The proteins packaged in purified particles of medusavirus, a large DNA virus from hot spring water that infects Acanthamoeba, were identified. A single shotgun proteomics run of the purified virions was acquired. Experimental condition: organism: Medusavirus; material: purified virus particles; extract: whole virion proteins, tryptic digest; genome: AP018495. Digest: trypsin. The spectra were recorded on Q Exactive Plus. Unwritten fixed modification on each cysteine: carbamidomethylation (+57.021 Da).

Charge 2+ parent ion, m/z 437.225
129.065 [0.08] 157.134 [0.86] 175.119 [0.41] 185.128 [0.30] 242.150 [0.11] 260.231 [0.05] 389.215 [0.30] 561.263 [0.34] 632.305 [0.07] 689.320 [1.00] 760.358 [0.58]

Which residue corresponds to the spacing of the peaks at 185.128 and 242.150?
The peaks are 57.022 apart, matching glycine (G) with residue mass 57.021.

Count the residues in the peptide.
The peptide has 9 residues.

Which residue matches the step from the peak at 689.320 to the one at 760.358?
The residue mass of alanine (A) is 71.037, which matches the gap of 71.038.

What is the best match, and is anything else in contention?
LAGAGDVDR
Probability correct: 0.99

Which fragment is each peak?
175.12 -> y1+, 389.22 -> y3+, 561.26 -> y5+, 632.31 -> y6+, 689.32 -> y7+, 760.36 -> y8+, 185.13 -> b2+, 242.15 -> b3+, 157.13 -> a2+, 129.07 -> internal-AG

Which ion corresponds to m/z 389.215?
Peak at m/z 389.215, assigned y3+: the last 3 residues (VDR), charge 1+.

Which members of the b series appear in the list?
b2 and b3.

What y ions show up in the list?
y1, y3, y5, y6, y7 and y8.